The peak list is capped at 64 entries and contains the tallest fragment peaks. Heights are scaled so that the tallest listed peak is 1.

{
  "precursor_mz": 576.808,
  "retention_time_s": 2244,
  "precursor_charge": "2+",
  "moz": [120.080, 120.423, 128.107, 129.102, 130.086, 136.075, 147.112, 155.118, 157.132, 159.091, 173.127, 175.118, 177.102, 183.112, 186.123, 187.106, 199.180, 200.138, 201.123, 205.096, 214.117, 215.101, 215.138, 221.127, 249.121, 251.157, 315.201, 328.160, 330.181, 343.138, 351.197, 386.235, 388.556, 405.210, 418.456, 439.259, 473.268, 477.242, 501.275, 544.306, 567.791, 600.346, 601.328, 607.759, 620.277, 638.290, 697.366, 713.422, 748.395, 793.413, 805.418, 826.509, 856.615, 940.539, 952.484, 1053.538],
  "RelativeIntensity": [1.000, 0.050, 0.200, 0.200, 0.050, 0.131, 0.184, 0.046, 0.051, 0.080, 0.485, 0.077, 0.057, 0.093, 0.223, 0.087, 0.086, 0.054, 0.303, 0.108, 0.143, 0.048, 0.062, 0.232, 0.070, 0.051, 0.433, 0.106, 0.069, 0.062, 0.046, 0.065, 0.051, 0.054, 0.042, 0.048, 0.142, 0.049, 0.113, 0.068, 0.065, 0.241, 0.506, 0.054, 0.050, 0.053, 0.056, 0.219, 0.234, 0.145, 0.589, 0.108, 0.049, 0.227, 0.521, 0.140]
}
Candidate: VTFGFGASAPAK (0.99)
Modifications: none | Molecular formula: C54H81N13O15 | Intensity explained: 65% | Organism: Caenorhabditis elegans | Observed mass: 1151.601 Da | Residues the ladder does not order: P10-A11
Assigned peaks: 120.08 [imm(F)] | 129.10 [y1-H2O+] | 130.09 [y1-NH3+] | 147.11 [y1+] | 173.13 [a2+] | 177.10 [internal FG-CO] | 183.11 [b2-H2O+] | 200.14 [y2-H2O+] | 201.12 [b2+] | 205.10 [internal FG] | 221.13 [internal TF-CO] | 249.12 [internal TF] | 315.20 [y3+] | 330.18 [b3-H2O+] | 386.24 [y4+] | 405.21 [b4+] | 473.27 [y5+] | 544.31 [y6+] | 567.79 [prec-H2O++] | 601.33 [y7+] | 748.40 [y8+] | 805.42 [y9+] | 952.48 [y10+] | 1053.54 [y11+]

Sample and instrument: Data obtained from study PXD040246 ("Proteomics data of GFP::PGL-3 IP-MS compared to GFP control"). The sample comes from Caenorhabditis elegans. Conditions of this sample: material: embryos; treatment: heat stress (26 °C); extract: GFP-Trap immunoprecipitation. Cleaved with trypsin. Measured on Orbitrap Exploris 480 (HCD).